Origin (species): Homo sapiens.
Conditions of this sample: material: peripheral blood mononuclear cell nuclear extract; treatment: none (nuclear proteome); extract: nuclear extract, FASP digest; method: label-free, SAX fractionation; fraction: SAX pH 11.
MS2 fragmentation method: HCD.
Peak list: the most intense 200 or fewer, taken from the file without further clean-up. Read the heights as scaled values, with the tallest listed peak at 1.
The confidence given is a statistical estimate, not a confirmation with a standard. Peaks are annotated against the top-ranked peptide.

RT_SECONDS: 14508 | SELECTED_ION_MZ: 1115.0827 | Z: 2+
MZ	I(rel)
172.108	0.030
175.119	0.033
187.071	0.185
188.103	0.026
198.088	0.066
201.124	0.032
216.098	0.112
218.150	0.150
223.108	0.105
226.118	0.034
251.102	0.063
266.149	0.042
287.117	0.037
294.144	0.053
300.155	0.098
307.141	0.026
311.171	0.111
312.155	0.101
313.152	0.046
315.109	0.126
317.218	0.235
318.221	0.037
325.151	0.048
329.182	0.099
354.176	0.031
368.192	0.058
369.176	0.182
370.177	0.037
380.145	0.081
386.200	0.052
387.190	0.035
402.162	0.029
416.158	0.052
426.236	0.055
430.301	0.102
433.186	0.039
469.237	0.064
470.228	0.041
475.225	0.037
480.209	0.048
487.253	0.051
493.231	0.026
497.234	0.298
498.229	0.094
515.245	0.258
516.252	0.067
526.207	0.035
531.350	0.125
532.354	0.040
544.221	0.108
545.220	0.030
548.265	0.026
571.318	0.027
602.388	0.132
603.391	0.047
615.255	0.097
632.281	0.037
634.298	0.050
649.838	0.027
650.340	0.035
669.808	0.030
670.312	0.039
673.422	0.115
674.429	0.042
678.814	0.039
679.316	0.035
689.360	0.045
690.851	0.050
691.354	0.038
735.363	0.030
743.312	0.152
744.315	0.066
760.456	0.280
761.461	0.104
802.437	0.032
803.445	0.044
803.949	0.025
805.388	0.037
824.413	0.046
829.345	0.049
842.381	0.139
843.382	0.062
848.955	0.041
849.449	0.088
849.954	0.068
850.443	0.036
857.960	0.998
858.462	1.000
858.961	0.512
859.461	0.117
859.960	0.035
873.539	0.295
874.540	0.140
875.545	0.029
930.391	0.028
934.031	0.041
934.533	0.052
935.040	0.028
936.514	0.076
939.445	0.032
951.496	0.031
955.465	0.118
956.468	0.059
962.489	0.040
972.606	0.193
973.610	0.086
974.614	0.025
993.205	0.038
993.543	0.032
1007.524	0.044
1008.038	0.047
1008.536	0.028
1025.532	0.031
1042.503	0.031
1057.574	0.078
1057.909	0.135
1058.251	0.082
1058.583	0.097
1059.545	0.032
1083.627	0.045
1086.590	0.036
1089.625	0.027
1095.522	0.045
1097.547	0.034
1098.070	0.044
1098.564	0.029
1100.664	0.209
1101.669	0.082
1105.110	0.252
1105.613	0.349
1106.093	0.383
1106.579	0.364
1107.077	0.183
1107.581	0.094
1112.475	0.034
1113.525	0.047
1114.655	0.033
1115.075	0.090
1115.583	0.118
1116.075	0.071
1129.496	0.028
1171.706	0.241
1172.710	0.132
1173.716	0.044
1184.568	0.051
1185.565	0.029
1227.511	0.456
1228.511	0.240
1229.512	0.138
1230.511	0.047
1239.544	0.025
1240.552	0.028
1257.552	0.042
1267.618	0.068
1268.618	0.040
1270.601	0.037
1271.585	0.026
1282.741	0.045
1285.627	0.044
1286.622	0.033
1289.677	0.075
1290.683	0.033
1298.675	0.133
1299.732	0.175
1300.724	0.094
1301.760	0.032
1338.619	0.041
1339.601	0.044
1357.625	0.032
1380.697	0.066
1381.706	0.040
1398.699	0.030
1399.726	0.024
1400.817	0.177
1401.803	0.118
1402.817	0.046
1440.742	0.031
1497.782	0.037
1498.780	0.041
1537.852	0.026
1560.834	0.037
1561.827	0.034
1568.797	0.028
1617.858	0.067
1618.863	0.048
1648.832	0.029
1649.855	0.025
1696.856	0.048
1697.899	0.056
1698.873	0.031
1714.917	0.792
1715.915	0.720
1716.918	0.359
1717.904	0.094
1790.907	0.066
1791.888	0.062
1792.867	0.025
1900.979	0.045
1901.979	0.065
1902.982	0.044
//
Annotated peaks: y2 +AK = 218.150; y3 +V = 317.218; y4 +I = 430.301; y5 +T = 531.350; y6 +A = 602.388; y7 +A = 673.422; y8 +S = 760.456; y9 +L = 873.539; y10 +V = 972.606; y11 +Q = 1100.664; y12 +A = 1171.706; y14 +TQ = 1400.817; y15 +C[Carbamidomethyl] = 1560.834; y16 +G = 1617.858; y17 +P = 1714.917; y17(2+) = 857.960; y19 +GE = 1900.979; b2 +QS = 216.098; b3 +L = 329.182; b4 +G = 386.200; b5 +E = 515.245; b8 +PGC[Carbamidomethyl] = 829.345; b9 +T = 930.391; b11 +QA = 1129.496; b12 +Q = 1257.552; y2-NH3 = 201.124; y13-NH3 = 1282.741; y17-NH3 = 1697.899; y17-H2O(2+) = 848.955; y17-NH3(2+) = 849.449; b2-H2O = 198.088; b3-H2O = 311.171; b3-NH3 = 312.155; b4-H2O = 368.192; b4-NH3 = 369.176; b5-H2O = 497.234; b11-NH3 = 1112.475; b12-H2O = 1239.544; b13-H2O = 1338.619; b13-NH3 = 1339.601; a2 = 188.103; a5 = 487.253; precursor(2+) = 1115.075; GE internal = 187.071; LGE internal = 300.155; PGC[Carbamidomethyl] internal = 315.109; SLGE internal = 387.190; PGC[Carbamidomethyl]T internal = 416.158; PGC[Carbamidomethyl]TQ internal = 544.221; PGC[Carbamidomethyl]TQA internal = 615.255; y3 isotope = 318.221; b4-NH3 isotope = 370.177; b5 isotope = 516.252; y5 isotope = 532.354; PGC[Carbamidomethyl]TQ internal isotope = 545.220; y6 isotope = 603.391; y7 isotope = 674.429; y8 isotope = 761.461; y17-NH3(2+) isotope = 849.954; y17(2+) isotope = 858.462; y17(2+) 2nd isotope = 858.961; y17(2+) 3rd isotope = 859.461; y9 isotope = 874.540; y9 2nd isotope = 875.545; y10 isotope = 973.610; y10 2nd isotope = 974.614; y11 isotope = 1101.669; precursor(2+) isotope = 1115.583; precursor(2+) 2nd isotope = 1116.075; y12 isotope = 1172.710; y12 2nd isotope = 1173.716; b12-H2O isotope = 1240.552; y15 isotope = 1561.827; y16 isotope = 1618.863; y17 isotope = 1715.915; y17 2nd isotope = 1716.918; y19 isotope = 1901.979; y19 2nd isotope = 1902.982
Peptide: QSLGEPGC[Carbamidomethyl]TQAQVLSAATIVAK
Confidence in the match: confident, 99%
Calculated mass: 2228.1471 Da | Matched intensity: 58% | Cleavages seen: 19 of 21 | Protein match: Talin-1 (TLN1, Q9Y490) | Species: Homo sapiens | Precursor neutral mass: 2228.151 Da | Order taken from the database: Q1-S2, A21-K22